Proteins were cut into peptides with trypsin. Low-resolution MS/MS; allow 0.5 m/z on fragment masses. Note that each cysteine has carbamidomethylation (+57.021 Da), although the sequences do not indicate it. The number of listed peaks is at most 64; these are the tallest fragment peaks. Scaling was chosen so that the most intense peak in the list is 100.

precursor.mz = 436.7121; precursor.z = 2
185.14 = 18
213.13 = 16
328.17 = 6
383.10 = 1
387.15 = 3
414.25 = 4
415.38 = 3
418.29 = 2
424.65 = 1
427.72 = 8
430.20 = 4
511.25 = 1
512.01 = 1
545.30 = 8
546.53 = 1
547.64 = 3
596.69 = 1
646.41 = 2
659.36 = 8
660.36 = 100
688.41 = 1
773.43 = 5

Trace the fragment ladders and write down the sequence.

At charge 2+, a precursor m/z of 436.7121 gives a neutral mass of 871.410 Da.

The y-ion series, read from the C-terminus, with a start of 19.018 (water plus a proton):
y 185.14: +166.12 = a gap (residues unknown)
y 414.25: +229.11 = possibly D + N, or K/Q + T
y 545.30: +131.05 = M
y 660.36: +115.06 = D
y 773.43: +113.07 = L/I
Final y -> MH+: 98.99 = V

The b ions, taken from the N-terminus, build up from a proton (1.007):
b2 213.13: +212.12 = possibly D + P, or L/I + V
b3 328.17: +115.04 = D
b 688.41: +360.24 = a gap (residues unknown)
Last b -> MH+ - H2O (whole peptide): 166.00 = a gap (residues unknown)

What the steps support is VLDM<gap 229.11><gap 166.12>; they leave the rest open. Each L may be isoleucine.

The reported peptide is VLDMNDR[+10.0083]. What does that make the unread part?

229.11 = ND (calculated 229.070)
166.12 = R[+10.0083] (calculated 166.109)
Peptide mass: 871.410 Da (calculated).

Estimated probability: 99%
Matched peaks:
660.36	y5
185.14	y1
213.13	b2
545.30	y4
427.72	precursor-H2O²⁺
328.17	b3
773.43	y6
414.25	y3
387.15	y6²⁺
688.41	b6